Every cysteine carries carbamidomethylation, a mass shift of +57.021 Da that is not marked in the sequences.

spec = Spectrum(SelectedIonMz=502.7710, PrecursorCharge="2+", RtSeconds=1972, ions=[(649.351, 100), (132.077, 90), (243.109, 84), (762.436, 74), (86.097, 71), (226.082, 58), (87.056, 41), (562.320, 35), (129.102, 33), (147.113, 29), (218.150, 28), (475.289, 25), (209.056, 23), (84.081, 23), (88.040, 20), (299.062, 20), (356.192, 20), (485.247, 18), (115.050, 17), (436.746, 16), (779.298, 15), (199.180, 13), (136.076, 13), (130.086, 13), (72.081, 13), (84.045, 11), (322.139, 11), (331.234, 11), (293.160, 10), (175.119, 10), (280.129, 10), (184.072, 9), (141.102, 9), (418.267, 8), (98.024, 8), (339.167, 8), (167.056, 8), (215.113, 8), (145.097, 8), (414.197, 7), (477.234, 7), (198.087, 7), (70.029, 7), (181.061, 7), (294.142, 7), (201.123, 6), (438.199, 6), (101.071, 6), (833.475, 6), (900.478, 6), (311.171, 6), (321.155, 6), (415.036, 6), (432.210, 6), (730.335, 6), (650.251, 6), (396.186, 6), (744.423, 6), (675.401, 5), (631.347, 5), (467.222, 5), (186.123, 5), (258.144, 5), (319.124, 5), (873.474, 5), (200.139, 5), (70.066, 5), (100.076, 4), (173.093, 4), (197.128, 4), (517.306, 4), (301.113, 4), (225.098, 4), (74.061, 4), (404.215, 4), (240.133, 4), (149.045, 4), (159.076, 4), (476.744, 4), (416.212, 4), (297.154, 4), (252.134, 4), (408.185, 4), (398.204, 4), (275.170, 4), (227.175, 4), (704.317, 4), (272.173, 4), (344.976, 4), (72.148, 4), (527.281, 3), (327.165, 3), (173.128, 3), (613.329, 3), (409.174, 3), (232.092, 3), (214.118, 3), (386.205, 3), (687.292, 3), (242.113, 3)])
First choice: NQLSSGSLAK
Estimated probability: 99%
Molecular formula: C41H73N13O16; Calculated monoisotopic mass: 1003.5298 Da; Intensity explained: 57%; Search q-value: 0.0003; Species: Segatella baroniae; Precursor neutral mass: 1003.527 Da
Explained peaks: immonium Q-NH3 at 84.045 | immonium K-NH3 at 84.081 | immonium L/I at 86.097 | a1 at 87.056 | immonium Q at 101.071 | y1-H2O at 129.102 | y1-NH3 at 130.086 | y1 at 147.113 | y2-H2O at 200.139 | y2-NH3 at 201.123 | a2 at 215.113 | y2 at 218.150 | b2-H2O at 225.098 | b2-NH3 at 226.082 | internal SSG at 232.092 | internal GSL-H2O at 240.133 | b2 at 243.109 | internal GSL at 258.144 | internal SSGS at 319.124 | y3 at 331.234 | b3-NH3 at 339.167 | b3 at 356.192 | internal QLSS at 416.212 | y4 at 418.267 | y9-H2O^2+ at 436.746 | y5 at 475.289 | y6 at 562.320 | y7 at 649.351 | y8-H2O at 744.423 | y8 at 762.436 | y9-NH3 at 873.474

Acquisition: Organism of origin: Segatella baroniae B14. Sample details: strain: B14; material: cells; medium: M2-B. The sample was digested using trypsin. Recorded with HCD fragmentation (instrument: Q Exactive HF).